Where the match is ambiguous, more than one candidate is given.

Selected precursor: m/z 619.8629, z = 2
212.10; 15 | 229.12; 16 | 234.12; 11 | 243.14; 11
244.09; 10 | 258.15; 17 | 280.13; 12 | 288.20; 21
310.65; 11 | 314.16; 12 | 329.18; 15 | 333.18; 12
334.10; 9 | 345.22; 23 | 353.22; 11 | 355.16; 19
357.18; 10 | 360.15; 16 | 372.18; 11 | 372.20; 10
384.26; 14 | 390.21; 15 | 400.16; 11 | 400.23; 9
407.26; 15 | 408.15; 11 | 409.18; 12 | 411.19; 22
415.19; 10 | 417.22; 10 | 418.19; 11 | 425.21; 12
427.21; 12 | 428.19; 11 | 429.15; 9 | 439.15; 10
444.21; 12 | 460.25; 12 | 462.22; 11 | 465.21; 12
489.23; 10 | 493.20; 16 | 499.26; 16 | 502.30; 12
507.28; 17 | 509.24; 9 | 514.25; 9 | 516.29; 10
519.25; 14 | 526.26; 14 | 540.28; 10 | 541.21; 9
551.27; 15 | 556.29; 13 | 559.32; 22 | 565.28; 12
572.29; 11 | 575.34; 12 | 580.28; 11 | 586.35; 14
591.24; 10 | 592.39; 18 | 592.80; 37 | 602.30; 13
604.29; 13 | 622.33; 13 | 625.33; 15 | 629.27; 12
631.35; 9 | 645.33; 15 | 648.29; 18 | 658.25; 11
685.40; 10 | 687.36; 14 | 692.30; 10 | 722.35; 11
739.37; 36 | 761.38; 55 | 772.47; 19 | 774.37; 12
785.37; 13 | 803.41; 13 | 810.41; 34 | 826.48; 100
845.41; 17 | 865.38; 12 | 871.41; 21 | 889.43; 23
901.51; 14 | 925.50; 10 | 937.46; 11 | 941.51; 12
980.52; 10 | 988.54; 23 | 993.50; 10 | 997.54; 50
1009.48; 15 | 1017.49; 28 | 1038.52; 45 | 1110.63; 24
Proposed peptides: {"KLGNPVAGVIDR": "fairly confident"}
Modifications: none | Elemental formula: C54H95N17O16 | Calculated mass: 1237.7143 Da | Error: -2.4 ppm | Bonds covered: 5 of 11 | Neutral mass: 1237.711 Da
Peak labels: 502.30 is y4; 559.32 is y5; 826.48 is y8; 980.52 is y10-NH3; 997.54 is y10; 1110.63 is y11

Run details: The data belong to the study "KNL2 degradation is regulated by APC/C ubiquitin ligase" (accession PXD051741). The sample is from Arabidopsis thaliana. The study asks how the kinetochore protein KNL2 is degraded in Arabidopsis and tests the role of the APC/C ubiquitin ligase. Tagged KNL2 was affinity-purified from Arabidopsis suspension cells, and the co-purified proteins were identified by gel-based LC-MS/MS to find interaction partners, including ubiquitin-pathway proteins. Sample details: extract: IgG bead affinity purification, in-gel tryptic digest. Digestion protease: trypsin. Acquired on maXis.